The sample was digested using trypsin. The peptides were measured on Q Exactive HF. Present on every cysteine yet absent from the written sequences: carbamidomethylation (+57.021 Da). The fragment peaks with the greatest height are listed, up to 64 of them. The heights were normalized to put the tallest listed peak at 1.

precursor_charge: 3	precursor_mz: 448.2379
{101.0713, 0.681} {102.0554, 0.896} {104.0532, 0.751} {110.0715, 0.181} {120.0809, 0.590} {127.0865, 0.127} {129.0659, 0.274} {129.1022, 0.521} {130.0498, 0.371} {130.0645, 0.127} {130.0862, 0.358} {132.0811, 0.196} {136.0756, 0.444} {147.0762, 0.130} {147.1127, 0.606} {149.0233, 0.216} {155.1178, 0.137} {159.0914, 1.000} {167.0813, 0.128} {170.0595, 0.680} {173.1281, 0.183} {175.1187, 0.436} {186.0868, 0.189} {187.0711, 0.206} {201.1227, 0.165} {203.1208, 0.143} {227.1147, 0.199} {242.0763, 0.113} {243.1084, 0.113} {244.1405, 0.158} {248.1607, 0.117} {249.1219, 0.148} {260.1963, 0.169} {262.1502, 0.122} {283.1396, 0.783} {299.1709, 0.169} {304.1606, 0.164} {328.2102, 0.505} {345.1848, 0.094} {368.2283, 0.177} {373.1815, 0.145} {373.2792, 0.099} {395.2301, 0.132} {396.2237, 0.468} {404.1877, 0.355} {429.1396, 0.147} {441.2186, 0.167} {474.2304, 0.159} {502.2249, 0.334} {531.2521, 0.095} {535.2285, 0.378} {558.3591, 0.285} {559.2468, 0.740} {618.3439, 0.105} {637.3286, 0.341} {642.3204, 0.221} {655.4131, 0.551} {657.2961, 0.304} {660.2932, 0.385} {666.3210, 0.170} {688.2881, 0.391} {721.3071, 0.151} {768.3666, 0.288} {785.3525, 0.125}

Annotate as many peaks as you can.
101.07 is Q immonium | 102.06 is E immonium | 129.10 is y1-H2O | 130.09 is y1-NH3 | 147.11 is y1 | 227.11 is b2-NH3 | 244.14 is b2 | 260.20 is y2 | 283.14 is internal PGQ | 299.17 is internal GQI | 328.21 is y6++ | 345.18 is a3 | 373.18 is b3 | 373.28 is y3 | 396.22 is internal PGQI | 474.23 is a4 | 502.22 is b4 | 531.25 is a5 | 558.36 is y5 | 559.25 is b5 | 655.41 is y6 | 660.29 is a6 | 688.29 is b6

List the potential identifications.
SREEGEPGQIIK
Assignment confidence: 99%
Not ruled out: n/a